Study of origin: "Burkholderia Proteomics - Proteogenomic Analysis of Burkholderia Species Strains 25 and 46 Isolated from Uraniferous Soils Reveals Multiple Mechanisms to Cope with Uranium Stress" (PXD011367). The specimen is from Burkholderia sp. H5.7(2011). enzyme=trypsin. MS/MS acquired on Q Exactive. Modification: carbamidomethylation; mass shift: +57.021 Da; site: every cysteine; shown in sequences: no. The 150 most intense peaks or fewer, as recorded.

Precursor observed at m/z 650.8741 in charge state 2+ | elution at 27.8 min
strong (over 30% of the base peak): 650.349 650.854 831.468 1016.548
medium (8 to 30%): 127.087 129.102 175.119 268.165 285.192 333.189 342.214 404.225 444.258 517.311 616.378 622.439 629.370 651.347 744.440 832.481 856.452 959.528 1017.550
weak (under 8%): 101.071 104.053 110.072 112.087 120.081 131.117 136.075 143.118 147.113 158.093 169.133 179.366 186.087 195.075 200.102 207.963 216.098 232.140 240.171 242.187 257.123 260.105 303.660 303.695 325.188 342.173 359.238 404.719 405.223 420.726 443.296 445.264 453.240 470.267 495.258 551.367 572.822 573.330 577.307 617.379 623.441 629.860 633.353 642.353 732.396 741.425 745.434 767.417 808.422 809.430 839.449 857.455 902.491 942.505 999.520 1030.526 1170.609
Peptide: LK(+43.01)GQSQVLATGR [fair, 80%] or (+43.01)-LKGQSQVLATGR [speculative, 10%]
Localization is not certain.
Precursor neutral mass: 1299.734 Da
Interpreted peaks (first sequence): 101.071 = imm. Q | 112.087 = imm. R-17 | 158.093 = y1-17 | 175.119 = y1 | 186.087 = int. GQ | 216.098 = int. QS | 232.140 = y2 | 268.165 = b2-17 | 285.192 = b2 | 325.188 = b3-17 | 333.189 = y3 | 342.214 = b3 | 404.225 = y4 | 470.267 = b4 | 517.311 = y5 | 616.378 = y6 | 617.379 = y6 M+1 | 642.353 = prec-17(2+) | 744.440 = y7 | 831.468 = y8 | 942.505 = y9-17 | 959.528 = y9 | 999.520 = y10-17 | 1016.548 = y10 | 1017.550 = y10 M+1